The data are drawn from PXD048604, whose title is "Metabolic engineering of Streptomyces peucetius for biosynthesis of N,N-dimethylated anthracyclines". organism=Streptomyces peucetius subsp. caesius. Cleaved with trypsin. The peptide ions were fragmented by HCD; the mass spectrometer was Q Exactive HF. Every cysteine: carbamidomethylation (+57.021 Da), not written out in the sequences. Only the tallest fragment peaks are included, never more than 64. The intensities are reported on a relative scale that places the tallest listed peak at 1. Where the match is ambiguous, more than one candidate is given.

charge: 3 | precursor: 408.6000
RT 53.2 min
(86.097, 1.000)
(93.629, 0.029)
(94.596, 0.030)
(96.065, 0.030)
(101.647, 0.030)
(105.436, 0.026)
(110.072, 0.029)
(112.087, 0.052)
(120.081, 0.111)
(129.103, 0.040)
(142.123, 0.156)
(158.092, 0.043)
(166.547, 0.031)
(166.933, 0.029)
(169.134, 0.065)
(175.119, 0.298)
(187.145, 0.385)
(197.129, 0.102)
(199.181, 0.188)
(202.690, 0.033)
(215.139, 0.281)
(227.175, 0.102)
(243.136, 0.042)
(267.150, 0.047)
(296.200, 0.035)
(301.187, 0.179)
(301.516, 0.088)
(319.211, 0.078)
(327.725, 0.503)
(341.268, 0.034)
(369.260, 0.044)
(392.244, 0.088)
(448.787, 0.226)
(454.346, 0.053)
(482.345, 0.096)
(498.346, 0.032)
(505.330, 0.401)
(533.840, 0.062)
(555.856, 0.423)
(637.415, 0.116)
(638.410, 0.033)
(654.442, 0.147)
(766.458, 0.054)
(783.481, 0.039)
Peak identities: 86.10 (imm L/I), 112.09 (imm R-NH3), 158.09 (y1-NH3), 175.12 (y1), 187.15 (a2), 197.13 (b2-H2O), 199.18 (internal LL-CO), 215.14 (b2), 227.18 (internal LL), 243.14 (internal LE), 319.21 (y5-NH3++), 327.73 (y5++), 392.24 (y6++), 448.79 (y7++), 505.33 (y8++), 555.86 (y9++), 637.42 (y5-NH3), 654.44 (y5), 766.46 (y6-NH3), 783.48 (y6)
Best match: ITLLEPLLRR
Match confidence: almost certain, 99%
Also possible: none
Elemental formula: C56H102N16O14
Calculated monoisotopic mass: 1222.7761 Da
Error: +1.7 ppm
Backbone bonds with an ion: 6 of 9
Order taken from the database: P6-R9